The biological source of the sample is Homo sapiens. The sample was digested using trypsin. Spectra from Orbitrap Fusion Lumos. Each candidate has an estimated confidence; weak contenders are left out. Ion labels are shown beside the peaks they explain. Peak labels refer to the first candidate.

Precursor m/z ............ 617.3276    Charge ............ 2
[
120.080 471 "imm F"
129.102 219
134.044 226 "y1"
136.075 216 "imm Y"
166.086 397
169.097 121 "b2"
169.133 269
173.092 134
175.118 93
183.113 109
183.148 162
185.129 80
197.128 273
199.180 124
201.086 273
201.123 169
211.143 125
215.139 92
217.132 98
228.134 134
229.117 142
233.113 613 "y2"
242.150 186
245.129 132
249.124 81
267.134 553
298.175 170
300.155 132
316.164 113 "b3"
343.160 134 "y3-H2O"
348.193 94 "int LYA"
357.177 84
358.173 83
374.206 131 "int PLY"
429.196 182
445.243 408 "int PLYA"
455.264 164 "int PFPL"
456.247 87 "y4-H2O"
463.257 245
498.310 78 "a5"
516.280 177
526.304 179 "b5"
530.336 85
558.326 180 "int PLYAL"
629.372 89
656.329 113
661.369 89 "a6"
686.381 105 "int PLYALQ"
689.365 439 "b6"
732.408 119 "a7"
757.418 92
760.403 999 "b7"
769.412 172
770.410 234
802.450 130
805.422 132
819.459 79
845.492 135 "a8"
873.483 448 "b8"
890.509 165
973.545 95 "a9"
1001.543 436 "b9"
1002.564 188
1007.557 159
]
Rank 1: APFPLYALQVD (almost certain)
Mods: none; Elemental formula: C60H88N12O16; Explained intensity: 48%; Bonds covered: 8 of 10; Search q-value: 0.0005; From protein: Guanine nucleotide-exchange factor SEC12 (PREB, Q9HCU5); Species: Homo sapiens; Neutral mass: 1232.641 Da